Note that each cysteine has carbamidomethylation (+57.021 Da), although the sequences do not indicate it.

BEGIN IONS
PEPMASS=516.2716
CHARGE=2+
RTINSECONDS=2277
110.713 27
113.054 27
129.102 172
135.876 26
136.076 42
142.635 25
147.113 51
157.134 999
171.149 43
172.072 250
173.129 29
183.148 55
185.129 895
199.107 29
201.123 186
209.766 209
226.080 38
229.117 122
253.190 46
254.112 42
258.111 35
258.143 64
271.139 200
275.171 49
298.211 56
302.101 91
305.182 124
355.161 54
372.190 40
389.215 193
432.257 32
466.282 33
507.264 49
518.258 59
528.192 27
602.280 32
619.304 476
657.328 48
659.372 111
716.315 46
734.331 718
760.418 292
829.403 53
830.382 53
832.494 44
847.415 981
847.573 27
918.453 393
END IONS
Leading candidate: LALDTENQK
Reliability: confident
Other possibilities: nothing close
PTMs: none | Calculated mass: 1030.5295 Da | Intensity explained: 74% | Backbone bonds with an ion: 8 of 8 | Source protein: Beta sliding clamp (BSQ49_00005, A0A3S6QR74) | Organism: Liquorilactobacillus hordei | Observed mass: 1030.529 Da | Residues the ladder does not order: none
Interpreted peaks:
129.102,y1-H2O+
147.113,y1+
157.134,a2+
185.129,b2+
201.123,int(LD-CO)
229.117,int(LD)
258.143,y2-NH3+
275.171,y2+
298.211,b3+
372.190,y3-NH3+
389.215,y3+
507.264,parent-H2O++
518.258,y4+
602.280,y5-NH3+
619.304,y5+
716.315,y6-H2O+
734.331,y6+
829.403,y7-H2O+
830.382,y7-NH3+
847.415,y7+
918.453,y8+

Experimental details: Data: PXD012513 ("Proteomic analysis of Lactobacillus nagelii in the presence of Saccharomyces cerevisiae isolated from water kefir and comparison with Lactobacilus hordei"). The sample: organism: Liquorilactobacillus hordei; strain: TMW 1.1822; material: whole culture cells; treatment: none (single culture); time: 10 hour; medium: water kefir medium. Digestion protease: trypsin. Instrument and fragmentation method: Q Exactive HF, HCD.